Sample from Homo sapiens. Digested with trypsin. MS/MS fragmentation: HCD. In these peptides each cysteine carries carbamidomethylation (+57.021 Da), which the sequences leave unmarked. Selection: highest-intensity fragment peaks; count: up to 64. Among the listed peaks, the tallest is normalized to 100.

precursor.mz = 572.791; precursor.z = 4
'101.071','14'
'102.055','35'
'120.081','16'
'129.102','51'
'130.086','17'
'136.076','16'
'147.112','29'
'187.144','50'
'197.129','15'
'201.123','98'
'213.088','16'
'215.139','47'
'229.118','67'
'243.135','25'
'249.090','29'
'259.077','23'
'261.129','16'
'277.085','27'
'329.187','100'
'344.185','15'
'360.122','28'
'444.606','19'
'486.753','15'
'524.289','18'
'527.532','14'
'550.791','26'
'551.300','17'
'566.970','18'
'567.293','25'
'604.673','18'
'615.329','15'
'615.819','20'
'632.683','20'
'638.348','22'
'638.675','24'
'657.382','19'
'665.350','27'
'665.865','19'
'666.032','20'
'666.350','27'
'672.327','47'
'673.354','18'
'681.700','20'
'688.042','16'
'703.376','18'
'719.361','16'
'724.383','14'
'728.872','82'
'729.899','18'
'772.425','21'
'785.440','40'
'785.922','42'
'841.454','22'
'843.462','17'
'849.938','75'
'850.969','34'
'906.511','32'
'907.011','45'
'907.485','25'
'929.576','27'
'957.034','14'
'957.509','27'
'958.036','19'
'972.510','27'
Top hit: VEM[+15.9949]TLEILNEKEADERPAGK
Estimated probability: 0.90
Intensity explained: 36%
Order taken from the database: V1-E2, T4-L5, E6-I7, N9-E10, K11-D14, E15-G19
Matched peaks:
y1 147.112
y6++ 329.187
y10++ 550.791
y12++ 672.327
y13++ 728.872
y15++ 849.938
y15+++ 566.970
y17+++ 638.348
b2 229.118
y1-H2O 129.102
y1-NH3 130.086
a2 201.123
Imm-E 102.055